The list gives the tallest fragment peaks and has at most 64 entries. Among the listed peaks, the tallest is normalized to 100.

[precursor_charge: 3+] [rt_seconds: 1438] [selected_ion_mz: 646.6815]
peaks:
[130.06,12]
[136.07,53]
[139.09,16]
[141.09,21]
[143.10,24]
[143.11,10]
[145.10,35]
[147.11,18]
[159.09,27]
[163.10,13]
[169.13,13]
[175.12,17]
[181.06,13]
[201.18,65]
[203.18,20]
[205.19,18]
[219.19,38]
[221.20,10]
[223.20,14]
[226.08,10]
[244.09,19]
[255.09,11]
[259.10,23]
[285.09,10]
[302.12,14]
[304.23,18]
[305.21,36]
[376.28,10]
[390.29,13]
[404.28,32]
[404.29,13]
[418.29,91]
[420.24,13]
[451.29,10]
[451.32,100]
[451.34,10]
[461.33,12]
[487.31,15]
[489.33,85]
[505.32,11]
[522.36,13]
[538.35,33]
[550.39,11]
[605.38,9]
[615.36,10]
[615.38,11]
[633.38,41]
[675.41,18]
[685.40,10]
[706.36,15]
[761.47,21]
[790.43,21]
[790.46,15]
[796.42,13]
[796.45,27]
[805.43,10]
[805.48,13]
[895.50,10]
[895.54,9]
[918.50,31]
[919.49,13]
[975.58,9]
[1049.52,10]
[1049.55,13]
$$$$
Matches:
- [+304.2054]-LAWDQMQNPVK[+304.2054] (confidence 99%)
Elemental formula: C73[13C]14H140N22[15N]2O23S
Calculated mass: 1937.0654 Da
Backbone bonds with an ion: 9 of 10
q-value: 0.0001
Neutral mass: 1937.023 Da
Residues the ladder does not order: N8-P9
Marked peaks: 451.32 is y1; 418.29 is b1; 489.33 is b2; 305.21 is intact tag; 918.50 is b5; 159.09 is immonium W; 790.43 is b4; 761.47 is y4; 675.41 is b3; 1049.55 is b6; 390.29 is a1; 461.33 is a2; 550.39 is y2

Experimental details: Sample organism: Arachis hypogaea. Recorded for this sample: run type: fraction series; material: shell; extract: high-pH reversed-phase peptide fraction; itraq channels: mixed treatment conditions. The protein sample was treated with trypsin for digestion. Source instrument: TripleTOF 5600.